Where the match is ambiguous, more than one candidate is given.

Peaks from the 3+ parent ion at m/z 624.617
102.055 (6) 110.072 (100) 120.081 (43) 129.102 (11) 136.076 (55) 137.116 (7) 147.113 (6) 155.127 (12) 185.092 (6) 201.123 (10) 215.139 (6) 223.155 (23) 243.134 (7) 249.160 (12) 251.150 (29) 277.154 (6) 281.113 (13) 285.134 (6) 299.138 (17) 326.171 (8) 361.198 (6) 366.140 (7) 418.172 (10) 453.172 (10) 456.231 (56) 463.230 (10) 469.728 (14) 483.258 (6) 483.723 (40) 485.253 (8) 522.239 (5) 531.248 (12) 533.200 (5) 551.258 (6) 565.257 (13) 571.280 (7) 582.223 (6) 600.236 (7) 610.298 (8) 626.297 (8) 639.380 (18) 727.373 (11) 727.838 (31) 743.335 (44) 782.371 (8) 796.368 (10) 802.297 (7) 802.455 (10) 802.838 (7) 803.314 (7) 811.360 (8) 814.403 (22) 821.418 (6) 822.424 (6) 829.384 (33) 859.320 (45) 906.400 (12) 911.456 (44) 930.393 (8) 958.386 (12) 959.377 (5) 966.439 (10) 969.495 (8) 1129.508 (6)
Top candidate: HLQTYGEHYPLDHFD (0.99)
Modified residues: none
Elemental formula: C86H114N22O26
Calculated mass: 1870.8275 Da
Intensity explained: 53%
Cleavages seen: 7 of 14
Protein: 2-oxoisovalerate dehydrogenase subunit alpha, mitochondrial (BCKDHA, P12694)
Residues: 430-444
Protein's organism: Homo sapiens
Precursor neutral mass: 1870.829 Da
Fragment assignments:
110.072 imm(H)
136.076 imm(Y)
743.335 y(6)
120.081 imm(F)
483.723 b(8)^2+
829.384 b(7)
727.838 b(12)^2+
251.150 b(2)
223.155 a(2)
281.113 y(2)
565.257 b(9)^2+
906.400 y(7)
418.172 y(3)
796.368 b(13)^2+
463.230 b(4)-NH3
966.439 b(8)
326.171 int(PLD)
626.297 b(5)-NH3
610.298 int(PLDHF)
802.838 y(13)-NH3^2+
361.198 b(3)-H2O
102.055 imm(E)
285.134 int(HF)
1129.508 b(9)
533.200 y(4)

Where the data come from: The sample was prepared from Homo sapiens. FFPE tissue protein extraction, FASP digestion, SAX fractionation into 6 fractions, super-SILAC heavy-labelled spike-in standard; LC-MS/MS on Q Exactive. Sample conditions: material: prostate tissue, FFPE radical prostatectomy; extract: whole cell protein extract, FASP digest; method: super-SILAC spike-in, SAX fractionation, Q Exactive. The spectra were recorded with HCD fragmentation.